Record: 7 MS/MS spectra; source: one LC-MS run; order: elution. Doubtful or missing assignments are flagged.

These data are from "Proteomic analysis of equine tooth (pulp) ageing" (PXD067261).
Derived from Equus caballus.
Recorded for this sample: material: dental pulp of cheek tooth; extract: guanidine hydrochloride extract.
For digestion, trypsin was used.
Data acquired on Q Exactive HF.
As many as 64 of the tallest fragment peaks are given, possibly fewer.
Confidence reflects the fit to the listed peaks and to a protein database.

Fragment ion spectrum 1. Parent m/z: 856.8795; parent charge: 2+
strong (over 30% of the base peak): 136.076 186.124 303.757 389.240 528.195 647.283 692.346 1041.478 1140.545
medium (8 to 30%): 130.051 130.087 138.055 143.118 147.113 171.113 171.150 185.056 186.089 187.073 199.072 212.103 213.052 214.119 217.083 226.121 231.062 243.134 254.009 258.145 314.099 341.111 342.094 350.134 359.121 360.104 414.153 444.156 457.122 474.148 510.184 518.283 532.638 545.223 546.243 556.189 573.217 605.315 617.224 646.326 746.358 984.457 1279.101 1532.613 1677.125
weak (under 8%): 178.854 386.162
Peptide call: DN[+0.9840]ENVVGEYSSELEK
Probability correct: 95%
Intensity explained: 58% | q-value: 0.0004 | From protein: Fibrinogen beta chain (FGB, F6PH38)
Peak labels: y1-NH3 at 130.087; Imm-Y at 136.076; y1 at 147.113; int(NV-CO) at 186.124; int(GE) at 187.073; int(SE-H2O) at 199.072; b2-H2O at 213.052; int(NV) at 214.119; int(SE) at 217.083; b2 at 231.062; int(EL) at 243.134; y2-H2O at 258.145; int(N[+0.9840]EN-H2O) at 341.111; b3-H2O at 342.094; int(GEY) at 350.134; int(N[+0.9840]EN) at 359.121; b3 at 360.104; y3 at 389.240; b4-NH3 at 457.122; b4 at 474.148; y4 at 518.283; a5 at 545.223; b5-NH3 at 556.189; b5 at 573.217; y5 at 605.315; y6 at 692.346; y8 at 984.457; y9 at 1041.478; y10 at 1140.545

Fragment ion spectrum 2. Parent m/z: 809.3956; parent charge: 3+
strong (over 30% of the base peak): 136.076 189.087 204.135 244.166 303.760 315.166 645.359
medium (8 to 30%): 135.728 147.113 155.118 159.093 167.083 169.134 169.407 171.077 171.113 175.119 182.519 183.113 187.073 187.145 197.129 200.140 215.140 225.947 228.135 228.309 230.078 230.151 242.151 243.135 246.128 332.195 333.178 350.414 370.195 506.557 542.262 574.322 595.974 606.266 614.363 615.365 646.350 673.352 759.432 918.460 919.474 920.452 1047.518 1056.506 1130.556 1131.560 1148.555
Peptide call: SETKNLLFN[+0.9840]DNTEC[+57.0215]LAELQGK as its M+1 isotope
Probability correct: 40%
Other candidates: SETKNLLFNDN[+0.9840]TEC[+57.0215]LAELQGK as its M+1 isotope, 35%; SETKNLLFNDNTEC[+57.0215]LAELQGK as its M+2 isotope, 15%
Either deamidation, or the instrument picked a heavier isotope.
From protein: Lactotransferrin (LTF, O77811)
Peak labels (top candidate): y1 at 147.113; a2 at 189.087; y2 at 204.135; y3-NH3 at 315.166; y3 at 332.195; b5-H2O at 542.262; y5 at 574.322; y6 at 645.359; b6 at 673.352; y8 at 918.460; y9 at 1047.518; y10-H2O at 1130.556; y10-H2O 13C at 1131.560; y10 at 1148.555

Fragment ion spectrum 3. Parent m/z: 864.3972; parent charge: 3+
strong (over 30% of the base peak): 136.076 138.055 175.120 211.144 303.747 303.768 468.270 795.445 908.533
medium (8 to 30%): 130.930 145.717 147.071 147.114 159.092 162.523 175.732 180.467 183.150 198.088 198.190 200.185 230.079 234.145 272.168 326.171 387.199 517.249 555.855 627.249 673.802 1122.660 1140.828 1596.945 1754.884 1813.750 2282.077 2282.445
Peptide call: GSQTC[+57.0215]EAGEMC[+57.0215]QETLLLVDVGHR as its M+1 isotope
Probability correct: 60%
Peak labels: y1 at 175.120; y4 at 468.270; y7 at 795.445; y8 at 908.533; y10 at 1122.660

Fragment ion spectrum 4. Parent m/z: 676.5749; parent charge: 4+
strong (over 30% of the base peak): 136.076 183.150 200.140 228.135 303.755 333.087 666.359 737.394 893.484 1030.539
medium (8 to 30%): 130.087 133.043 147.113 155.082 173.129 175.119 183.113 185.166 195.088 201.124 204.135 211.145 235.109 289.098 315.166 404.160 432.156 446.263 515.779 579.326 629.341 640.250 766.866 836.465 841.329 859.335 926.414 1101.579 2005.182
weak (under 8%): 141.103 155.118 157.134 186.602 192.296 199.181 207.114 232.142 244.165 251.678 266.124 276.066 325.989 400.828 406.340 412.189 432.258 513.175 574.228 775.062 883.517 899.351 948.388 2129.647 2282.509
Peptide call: GGIC[+57.0215]QGDGGGPLVC[+57.0215]DGVAHGVASFSLGR as its M+3 isotope
Probability correct: 99%
Intensity explained: 66% | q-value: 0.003 | From protein: Azurocidin (AZU1, A0A3Q2HZX9)
Peak labels: Imm-C(cam) at 133.043; int(GP) at 155.082; int(SL-CO) at 173.129; y1 at 175.119; int(SL-H2O) at 183.113; int(PL-CO) at 183.150; int(HG) at 195.088; a3 at 200.140; int(SL) at 201.124; int(SF-CO) at 207.114; int(PL) at 211.145; b3 at 228.135; y2 at 232.142; int(SF) at 235.109; int(AHG) at 266.124; int(C[+57.0215]D) at 276.066; int(C[+57.0215]Q) at 289.098; int(GVAS) at 315.166; int(C[+57.0215]DG) at 333.087; int(VC[+57.0215]DG) at 432.156; y4 at 432.258; y10++ at 515.779; y5 at 579.326; y13++ at 629.341; y6 at 666.359; y7 at 737.394; y15++ at 766.866; y8 at 836.465; b10-H2O at 841.329; b10 at 859.335; y9 at 893.484; y10 at 1030.539; y11 at 1101.579

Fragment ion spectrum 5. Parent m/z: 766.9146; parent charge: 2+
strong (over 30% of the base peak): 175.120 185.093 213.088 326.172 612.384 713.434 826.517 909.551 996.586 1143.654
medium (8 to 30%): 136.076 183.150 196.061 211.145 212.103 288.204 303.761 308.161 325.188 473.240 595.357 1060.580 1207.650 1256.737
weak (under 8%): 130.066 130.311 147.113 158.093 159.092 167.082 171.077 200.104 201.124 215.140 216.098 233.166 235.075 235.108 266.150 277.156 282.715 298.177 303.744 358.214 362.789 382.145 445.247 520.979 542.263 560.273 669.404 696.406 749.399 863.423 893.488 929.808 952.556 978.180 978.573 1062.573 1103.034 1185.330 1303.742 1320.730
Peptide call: DPLFSM[+15.9949]ITPNILR
Probability correct: 99%
Intensity explained: 84% | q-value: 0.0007 | From protein: Complement C3 (C3, A0A9L0RG95) | Cleavage: one end was not made by the enzyme
Peak labels: y1-NH3 at 158.093; y1 at 175.120; int(PL-CO) at 183.150; a2 at 185.093; int(PL) at 211.145; int(PN) at 212.103; b2 at 213.088; int(IT) at 215.140; int(SM[+15.9949]) at 235.075; int(FS) at 235.108; y2 at 288.204; a3 at 298.177; b3-H2O at 308.161; int(PNI) at 325.188; b3 at 326.172; int(PLF) at 358.214; int(FSM[+15.9949]) at 382.145; a4 at 445.247; b4 at 473.240; b5-H2O at 542.263; b5 at 560.273; y5-NH3 at 595.357; y5 at 612.384; y6-NH3 at 696.406; y6 at 713.434; y7 at 826.517; y8-CH4SO at 909.551; y9-CH4SO at 996.586; y9 at 1060.580; y10-CH4SO at 1143.654; y10 at 1207.650; y11-CH4SO at 1256.737; y11 at 1320.730

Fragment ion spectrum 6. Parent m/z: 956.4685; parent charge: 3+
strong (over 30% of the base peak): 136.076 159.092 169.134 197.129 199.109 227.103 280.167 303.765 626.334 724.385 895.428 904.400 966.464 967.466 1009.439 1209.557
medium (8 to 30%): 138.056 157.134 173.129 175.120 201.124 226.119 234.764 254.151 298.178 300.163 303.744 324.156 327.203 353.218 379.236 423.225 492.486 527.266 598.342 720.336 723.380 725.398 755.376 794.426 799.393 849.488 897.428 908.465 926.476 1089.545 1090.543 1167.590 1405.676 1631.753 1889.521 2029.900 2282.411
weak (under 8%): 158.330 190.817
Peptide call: VPVGC[+57.0215]LVSNYFPEPVTVSW[+15.9949]NC[+57.0215]DALK
Probability correct: 40%
Peak labels: Imm-Y at 136.076; Imm-W at 159.092; a2 at 169.134; int(VT-CO) at 173.129; b2 at 197.129; int(PE-CO) at 199.109; int(VT) at 201.124; int(PE) at 227.103; int(PVG) at 254.151; int(PVT-H2O) at 280.167; int(PVT) at 298.178; int(PEP) at 324.156; b4 at 353.218; int(PEPV) at 423.225; int(PVGC[+57.0215]L) at 527.266; a6 at 598.342; b6 at 626.334; y6 at 720.336; b7 at 725.398; b8-H2O at 794.426; y7-H2O at 904.400; b9-H2O at 908.465; b9 at 926.476; y8 at 1009.439; b10 at 1089.545; b10 13C at 1090.543; y10 at 1209.557; y12 at 1405.676; y14 at 1631.753

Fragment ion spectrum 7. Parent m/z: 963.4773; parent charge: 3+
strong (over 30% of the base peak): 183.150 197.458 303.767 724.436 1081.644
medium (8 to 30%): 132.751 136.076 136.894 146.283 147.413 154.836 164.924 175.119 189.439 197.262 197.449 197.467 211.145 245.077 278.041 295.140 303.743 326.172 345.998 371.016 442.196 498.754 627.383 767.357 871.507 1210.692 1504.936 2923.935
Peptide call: LYDEDEFQPLDPSQEPIFPPELIR as its M+1 isotope
Probability correct: 90%
Intensity explained: 42% | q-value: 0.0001
Peak labels: Imm-Y at 136.076; y1 at 175.119; int(PLD) at 326.172; int(PSQE) at 442.196; y5 at 627.383; y6 at 724.436; y7 at 871.507; y9 at 1081.644; y10 at 1210.692